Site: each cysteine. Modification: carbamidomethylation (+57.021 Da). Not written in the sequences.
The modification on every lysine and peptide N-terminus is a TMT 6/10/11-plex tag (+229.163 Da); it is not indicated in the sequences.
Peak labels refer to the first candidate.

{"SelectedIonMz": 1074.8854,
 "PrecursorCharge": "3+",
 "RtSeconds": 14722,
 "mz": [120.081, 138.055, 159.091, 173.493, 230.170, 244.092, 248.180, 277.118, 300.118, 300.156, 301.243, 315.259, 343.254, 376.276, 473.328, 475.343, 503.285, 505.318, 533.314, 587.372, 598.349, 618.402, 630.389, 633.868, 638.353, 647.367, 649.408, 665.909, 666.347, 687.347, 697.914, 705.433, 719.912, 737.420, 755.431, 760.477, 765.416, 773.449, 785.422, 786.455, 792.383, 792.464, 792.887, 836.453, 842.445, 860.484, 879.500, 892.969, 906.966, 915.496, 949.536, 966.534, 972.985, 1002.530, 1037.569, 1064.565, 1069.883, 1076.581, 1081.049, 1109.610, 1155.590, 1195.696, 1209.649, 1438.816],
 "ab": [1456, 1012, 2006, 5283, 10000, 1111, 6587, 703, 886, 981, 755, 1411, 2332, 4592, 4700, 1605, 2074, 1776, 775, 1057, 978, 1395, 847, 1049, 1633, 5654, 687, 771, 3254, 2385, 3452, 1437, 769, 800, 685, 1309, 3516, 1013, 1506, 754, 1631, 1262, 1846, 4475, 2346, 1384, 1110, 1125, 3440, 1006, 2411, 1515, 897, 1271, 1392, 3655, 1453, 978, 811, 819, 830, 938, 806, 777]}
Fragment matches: 376.276 y1, 473.328 y2, 587.372 y3, 773.449 y4, 860.484 y5, 343.254 b1, 786.455 b5, 915.496 b6, 1002.530 b7, 315.259 a1, 159.091 imm W, 230.170 tag ion
Proposed peptide: IETVNESWNALEAPSDTLYSWNPK
Estimated confidence: fairly confident
Modified residues: only the fixed ones
Elemental formula: C140[13C]8H222N32[15N]2O46
Precursor neutral mass: 3221.634 Da

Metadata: Sampled organism(s): Sus scrofa domesticus. Sample details: strain: Large White; material: myocardial tissue. Proteolytic enzyme: trypsin. Fragmentation was carried out by HCD, with Orbitrap Fusion as the instrument.